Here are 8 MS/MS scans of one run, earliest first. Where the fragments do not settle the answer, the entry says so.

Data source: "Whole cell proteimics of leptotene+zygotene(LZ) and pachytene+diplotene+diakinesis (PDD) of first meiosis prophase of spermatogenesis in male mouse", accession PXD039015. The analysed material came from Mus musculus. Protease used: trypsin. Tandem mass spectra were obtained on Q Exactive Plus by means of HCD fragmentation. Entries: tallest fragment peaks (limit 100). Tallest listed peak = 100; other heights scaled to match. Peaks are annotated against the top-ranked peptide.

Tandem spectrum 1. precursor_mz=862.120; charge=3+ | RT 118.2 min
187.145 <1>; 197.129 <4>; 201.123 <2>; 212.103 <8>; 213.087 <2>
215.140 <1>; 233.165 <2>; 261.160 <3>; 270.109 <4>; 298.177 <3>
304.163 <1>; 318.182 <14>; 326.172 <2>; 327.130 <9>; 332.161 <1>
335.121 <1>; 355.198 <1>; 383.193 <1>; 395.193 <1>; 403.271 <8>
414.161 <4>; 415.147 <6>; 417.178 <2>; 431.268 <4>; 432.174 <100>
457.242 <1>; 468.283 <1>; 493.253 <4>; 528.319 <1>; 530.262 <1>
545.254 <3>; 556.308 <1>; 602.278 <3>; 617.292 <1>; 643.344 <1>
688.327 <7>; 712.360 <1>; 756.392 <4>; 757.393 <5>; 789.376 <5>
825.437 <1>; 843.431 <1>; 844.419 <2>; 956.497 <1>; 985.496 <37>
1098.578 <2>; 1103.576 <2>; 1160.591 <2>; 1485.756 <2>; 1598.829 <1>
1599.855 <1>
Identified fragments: y_2 = 304.163, y_6 = 688.327, y_7 = 789.376, y_7++ = 395.193, y_9 = 985.496, y_9++ = 493.253, y_10 = 1098.578, b_4 = 457.242, b_7 = 756.392, b_8 = 843.431, b_9 = 956.497, b_10 = 1103.576, b_11 = 1160.591, b_14 = 1485.756, b_15 = 1598.829, GPD internal = 270.109, PVT internal = 298.177, LFG internal = 318.182, PDL internal = 326.172, GPDL internal = 383.193, FGPD internal = 417.178, b_7 M+1 = 757.393
Sequence: AEKQEAVSLFGPDLIPVTPASEER via the M+1 peak [90%]
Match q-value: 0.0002

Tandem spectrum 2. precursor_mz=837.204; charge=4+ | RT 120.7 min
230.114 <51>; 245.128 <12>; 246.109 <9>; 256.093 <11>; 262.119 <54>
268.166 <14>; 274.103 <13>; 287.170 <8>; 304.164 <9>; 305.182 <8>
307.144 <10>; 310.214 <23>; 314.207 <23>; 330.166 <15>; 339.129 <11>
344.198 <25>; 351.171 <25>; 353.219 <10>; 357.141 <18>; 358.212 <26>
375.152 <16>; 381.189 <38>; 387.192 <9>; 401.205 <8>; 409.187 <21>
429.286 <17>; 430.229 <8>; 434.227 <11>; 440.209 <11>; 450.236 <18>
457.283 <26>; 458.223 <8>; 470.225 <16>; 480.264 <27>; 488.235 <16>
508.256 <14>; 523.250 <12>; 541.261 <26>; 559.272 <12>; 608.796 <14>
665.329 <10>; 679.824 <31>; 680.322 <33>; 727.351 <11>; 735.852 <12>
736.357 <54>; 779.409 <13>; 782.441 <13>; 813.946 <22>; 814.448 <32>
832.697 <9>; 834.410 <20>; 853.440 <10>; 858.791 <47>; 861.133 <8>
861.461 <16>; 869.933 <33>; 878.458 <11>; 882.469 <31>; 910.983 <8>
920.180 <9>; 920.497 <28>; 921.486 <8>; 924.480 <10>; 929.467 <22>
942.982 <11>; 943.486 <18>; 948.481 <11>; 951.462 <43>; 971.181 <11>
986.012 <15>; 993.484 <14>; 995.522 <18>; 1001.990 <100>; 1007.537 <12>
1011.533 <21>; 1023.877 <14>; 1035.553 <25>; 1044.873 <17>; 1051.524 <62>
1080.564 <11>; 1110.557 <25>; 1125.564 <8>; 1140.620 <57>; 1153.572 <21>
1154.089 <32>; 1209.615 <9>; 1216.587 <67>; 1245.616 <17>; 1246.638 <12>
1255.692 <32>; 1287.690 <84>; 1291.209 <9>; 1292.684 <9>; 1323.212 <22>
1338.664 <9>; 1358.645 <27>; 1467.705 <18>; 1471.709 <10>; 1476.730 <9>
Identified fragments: y_3 = 351.171, y_4 = 450.236, y_14++ = 813.946, y_15++ = 878.458, y_16++ = 942.982, y_18++ = 1080.564, y_19++ = 1154.089, y_22++ = 1287.690, y_22+++ = 858.791, y_23++ = 1323.212, y_23+++ = 882.469, y_24+++ = 920.180, y_28+++ = 1044.873, b_3 = 314.207, y_3-CH4SO = 287.170, y_16-CH4SO++ = 910.983, b_4-H2O = 353.219, b_10-H2O = 921.486, b_18-NH3++ = 948.481, precursor-NH3++++ = 832.697, y_14++ M+1 = 814.448, y_16++ M+1 = 943.486
Sequence: VLTGSELAPAVFFKEEPPRPLQNNFIVGM[+15.9949]K via the M+1 peak [90%]
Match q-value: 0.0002

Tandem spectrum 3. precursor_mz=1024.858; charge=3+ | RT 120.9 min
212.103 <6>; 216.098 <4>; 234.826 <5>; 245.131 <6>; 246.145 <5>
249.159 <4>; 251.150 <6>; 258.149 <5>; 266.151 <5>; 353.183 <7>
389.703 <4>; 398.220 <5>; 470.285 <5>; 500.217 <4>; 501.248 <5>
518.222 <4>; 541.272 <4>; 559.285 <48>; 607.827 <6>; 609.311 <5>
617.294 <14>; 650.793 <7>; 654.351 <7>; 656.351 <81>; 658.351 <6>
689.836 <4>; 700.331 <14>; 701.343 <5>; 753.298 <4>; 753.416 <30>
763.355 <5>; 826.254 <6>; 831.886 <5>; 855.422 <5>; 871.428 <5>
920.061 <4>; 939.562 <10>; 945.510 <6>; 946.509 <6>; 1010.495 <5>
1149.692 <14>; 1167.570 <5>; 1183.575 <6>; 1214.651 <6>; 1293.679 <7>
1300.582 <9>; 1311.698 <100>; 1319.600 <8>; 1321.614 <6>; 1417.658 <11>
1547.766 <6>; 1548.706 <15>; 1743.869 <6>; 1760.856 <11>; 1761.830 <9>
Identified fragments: y_5 = 559.285, y_6 = 658.351, y_12 = 1214.651, y_12++ = 607.827, y_13 = 1311.698, y_13++ = 656.351, b_5 = 518.222, b_6 = 617.294, b_15 = 1417.658, b_16 = 1548.706, b_18 = 1760.856, y_5-H2O = 541.272, y_7-H2O = 753.416, y_13-H2O = 1293.679, b_5-H2O = 500.217, b_14-H2O = 1300.582, PN internal = 212.103, NT internal = 216.098, ML internal = 245.131, PPA internal = 266.151, PPAS internal = 353.183
Sequence: GPSEFVSSPAGNTSVMLVPPASSTLVPNSNK via the M+1 peak [90%]
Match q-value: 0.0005

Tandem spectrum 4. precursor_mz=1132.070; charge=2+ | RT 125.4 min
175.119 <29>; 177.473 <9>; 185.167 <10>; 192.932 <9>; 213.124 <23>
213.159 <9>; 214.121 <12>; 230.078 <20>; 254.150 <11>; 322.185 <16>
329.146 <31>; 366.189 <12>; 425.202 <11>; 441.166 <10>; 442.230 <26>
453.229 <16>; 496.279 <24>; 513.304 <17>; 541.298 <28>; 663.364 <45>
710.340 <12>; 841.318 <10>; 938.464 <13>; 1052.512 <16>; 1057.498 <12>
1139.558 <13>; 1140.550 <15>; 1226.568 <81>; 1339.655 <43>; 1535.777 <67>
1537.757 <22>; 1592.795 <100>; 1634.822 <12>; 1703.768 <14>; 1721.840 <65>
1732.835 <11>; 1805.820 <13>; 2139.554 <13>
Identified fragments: y_1 = 175.119, y_2 = 322.185, y_3 = 453.229, y_5 = 663.364, y_8 = 938.464, y_9 = 1052.512, y_11 = 1226.568, y_12 = 1339.655, y_14 = 1535.777, y_15 = 1592.795, y_16 = 1721.840, b_2 = 213.159, b_4 = 442.230, b_5 = 541.298, b_4-NH3 = 425.202, b_7-NH3 = 710.340, a_2 = 185.167, a_5 = 513.304, NV internal = 214.121, DN internal = 230.078, GPV internal = 254.150, VDN internal = 329.146
Sequence: LVDNVEGPVISSNGSMPLMFR via the M+1 peak [99%]
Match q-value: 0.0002

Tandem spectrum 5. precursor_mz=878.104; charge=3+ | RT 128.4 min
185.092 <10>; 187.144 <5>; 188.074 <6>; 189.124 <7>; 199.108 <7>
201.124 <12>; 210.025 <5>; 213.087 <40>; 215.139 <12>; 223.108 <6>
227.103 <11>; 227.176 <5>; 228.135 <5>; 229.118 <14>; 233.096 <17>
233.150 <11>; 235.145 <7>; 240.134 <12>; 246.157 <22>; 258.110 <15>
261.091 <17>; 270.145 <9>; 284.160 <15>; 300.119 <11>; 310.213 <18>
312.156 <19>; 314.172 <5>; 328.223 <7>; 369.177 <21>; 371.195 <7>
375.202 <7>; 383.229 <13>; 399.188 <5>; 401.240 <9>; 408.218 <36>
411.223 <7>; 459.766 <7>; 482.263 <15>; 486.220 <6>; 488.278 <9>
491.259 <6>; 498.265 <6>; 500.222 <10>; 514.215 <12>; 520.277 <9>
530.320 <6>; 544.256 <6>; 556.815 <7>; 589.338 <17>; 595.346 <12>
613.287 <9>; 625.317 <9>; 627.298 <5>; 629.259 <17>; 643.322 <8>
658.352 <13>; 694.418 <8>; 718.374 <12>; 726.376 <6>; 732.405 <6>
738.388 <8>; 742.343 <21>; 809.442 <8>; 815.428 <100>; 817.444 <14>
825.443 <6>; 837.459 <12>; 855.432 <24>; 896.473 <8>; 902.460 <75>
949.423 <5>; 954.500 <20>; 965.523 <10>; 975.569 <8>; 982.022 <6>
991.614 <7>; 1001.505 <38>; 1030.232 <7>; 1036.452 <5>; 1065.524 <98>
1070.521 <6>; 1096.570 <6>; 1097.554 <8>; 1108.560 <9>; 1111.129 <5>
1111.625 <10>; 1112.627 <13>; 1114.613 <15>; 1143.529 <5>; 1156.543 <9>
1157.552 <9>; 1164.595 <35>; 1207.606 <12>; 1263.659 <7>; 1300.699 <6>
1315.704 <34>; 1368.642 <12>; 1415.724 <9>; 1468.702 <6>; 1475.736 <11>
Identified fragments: y_2 = 246.157, y_3 = 375.202, y_4 = 488.278, y_5 = 589.338, y_6 = 718.374, y_7 = 815.428, y_7++ = 408.218, y_8 = 902.460, y_9 = 1065.524, y_10 = 1164.595, y_11 = 1263.659, y_13 = 1475.736, b_2 = 261.091, b_5 = 500.222, b_6 = 629.259, b_7 = 742.343, b_8 = 855.432, b_9 = 954.500, b_13 = 1368.642, a_2 = 233.096, SP internal = 185.092, TI-CO internal = 187.144, EP-CO internal = 199.108, PD internal = 213.087, TI internal = 215.139, EP internal = 227.103, IL internal = 227.176, PAA internal = 240.134, DSP internal = 300.119, PDV internal = 312.156, AEI internal = 314.172, EPAA internal = 369.177, VDSP internal = 399.188, PDVV internal = 411.223, PAAEI internal = 482.263, PAAEIL internal = 595.346
Sequence: MEPAAEILVDSPDVVYSPETIEAR via the M+1 peak [99%]
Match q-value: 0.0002

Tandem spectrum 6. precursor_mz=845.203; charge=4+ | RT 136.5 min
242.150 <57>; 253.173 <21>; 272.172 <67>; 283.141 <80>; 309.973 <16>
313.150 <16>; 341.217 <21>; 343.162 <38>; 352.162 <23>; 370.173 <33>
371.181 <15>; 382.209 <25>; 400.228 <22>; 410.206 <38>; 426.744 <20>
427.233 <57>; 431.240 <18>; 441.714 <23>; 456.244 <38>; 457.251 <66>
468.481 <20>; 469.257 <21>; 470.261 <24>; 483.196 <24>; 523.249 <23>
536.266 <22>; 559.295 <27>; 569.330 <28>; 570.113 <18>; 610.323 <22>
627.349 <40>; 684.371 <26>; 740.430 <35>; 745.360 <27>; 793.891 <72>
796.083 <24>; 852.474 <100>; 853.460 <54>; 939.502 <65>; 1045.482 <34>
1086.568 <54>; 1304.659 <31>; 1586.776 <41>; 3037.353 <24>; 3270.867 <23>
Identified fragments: y_2 = 272.172, y_3 = 400.228, y_4 = 457.251, y_6 = 684.371, y_8 = 852.474, y_8++ = 426.744, y_9 = 939.502, y_9++ = 470.261, y_10 = 1086.568, y_12 = 1304.659, y_14++ = 745.360, y_15 = 1586.776, y_15++ = 793.891, b_4 = 427.233, b_6 = 627.349, b_7 = 740.430, b_4-NH3 = 410.206, b_6-NH3 = 610.323, LQ internal = 242.150, PGQ internal = 283.141, QSP internal = 313.150, LVGA internal = 341.217, PGQS internal = 370.173, VPGQ internal = 382.209
Sequence: QANISLLQSPLVGATTPVPGQSMFSPANIGQPR via the M+1 peak [90%]
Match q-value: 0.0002

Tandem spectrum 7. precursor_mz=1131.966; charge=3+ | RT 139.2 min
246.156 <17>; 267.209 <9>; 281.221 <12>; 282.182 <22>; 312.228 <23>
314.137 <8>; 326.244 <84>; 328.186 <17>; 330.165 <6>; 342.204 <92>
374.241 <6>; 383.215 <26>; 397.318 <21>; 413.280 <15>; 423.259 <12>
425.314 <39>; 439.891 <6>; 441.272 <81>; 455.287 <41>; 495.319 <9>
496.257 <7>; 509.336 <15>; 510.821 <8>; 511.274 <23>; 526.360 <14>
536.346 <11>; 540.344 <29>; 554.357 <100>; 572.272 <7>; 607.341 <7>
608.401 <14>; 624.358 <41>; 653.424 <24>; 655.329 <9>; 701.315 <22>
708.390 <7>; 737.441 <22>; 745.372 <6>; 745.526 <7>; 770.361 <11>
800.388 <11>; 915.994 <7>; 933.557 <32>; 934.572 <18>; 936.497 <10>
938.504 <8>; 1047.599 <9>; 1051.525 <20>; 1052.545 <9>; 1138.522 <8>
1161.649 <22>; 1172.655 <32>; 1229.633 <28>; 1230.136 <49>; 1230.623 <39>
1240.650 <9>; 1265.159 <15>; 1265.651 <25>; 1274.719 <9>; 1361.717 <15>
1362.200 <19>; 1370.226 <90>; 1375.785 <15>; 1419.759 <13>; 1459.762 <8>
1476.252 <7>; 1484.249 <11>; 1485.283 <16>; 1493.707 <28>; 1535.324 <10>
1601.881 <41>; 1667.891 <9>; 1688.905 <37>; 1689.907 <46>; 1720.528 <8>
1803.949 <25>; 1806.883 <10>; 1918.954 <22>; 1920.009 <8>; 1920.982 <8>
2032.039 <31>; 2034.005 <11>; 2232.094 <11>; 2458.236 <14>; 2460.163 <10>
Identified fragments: y_2 = 246.156, y_3 = 383.215, y_4 = 511.274, y_5 = 624.358, y_6 = 737.441, y_8 = 933.557, y_9 = 1047.599, y_10 = 1161.649, y_11 = 1274.719, y_12 = 1375.785, y_14 = 1601.881, y_15 = 1688.905, y_16 = 1803.949, y_17 = 1918.954, y_18 = 2032.039, y_22 = 2458.236, y_22++ = 1229.633, y_23++ = 1265.159, y_25++ = 1370.226, y_26++ = 1419.759, y_27++ = 1484.249, b_3 = 326.244, b_4 = 425.314, b_5 = 554.357, b_6 = 653.424, y_5-NH3 = 607.341, y_25-NH3++ = 1361.717, b_5-H2O = 536.346, a_4 = 397.318, a_5 = 526.360, PIA internal = 282.182, VLV internal = 312.228, PES internal = 314.137, VEV internal = 328.186, ESI internal = 330.165, LVE internal = 342.204, VLVE internal = 441.272, PESILD internal = 655.329, y_22++ M+1 = 1230.136, y_23++ M+1 = 1265.651, y_15 M+1 = 1689.907
Sequence: LVLVEVPIAPESILDDSPETLNNPVILQHAR via the M+2 peak [99%]
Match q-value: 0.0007

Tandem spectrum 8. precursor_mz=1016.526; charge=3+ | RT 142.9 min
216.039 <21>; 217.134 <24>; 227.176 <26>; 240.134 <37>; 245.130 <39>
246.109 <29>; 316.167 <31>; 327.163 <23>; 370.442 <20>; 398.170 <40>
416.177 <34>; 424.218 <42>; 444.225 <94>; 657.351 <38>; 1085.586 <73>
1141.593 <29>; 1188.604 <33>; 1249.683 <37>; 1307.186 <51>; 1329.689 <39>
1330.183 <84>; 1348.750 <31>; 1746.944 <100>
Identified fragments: y_11 = 1249.683, y_12 = 1348.750, y_16 = 1746.944, y_21++ = 1085.586, y_25++ = 1307.186, b_3 = 246.109, y_6-H2O = 657.351, b_5-H2O = 416.177, PF-CO internal = 217.134, PAA internal = 240.134, PF internal = 245.130, PFA internal = 316.167, PSPAA internal = 424.218, PFAQ internal = 444.225
Sequence: SGTSTPFAQPSPAAPGMLVVTNFLEKVDGK via the M+1 peak [60%]; else anything else [40%]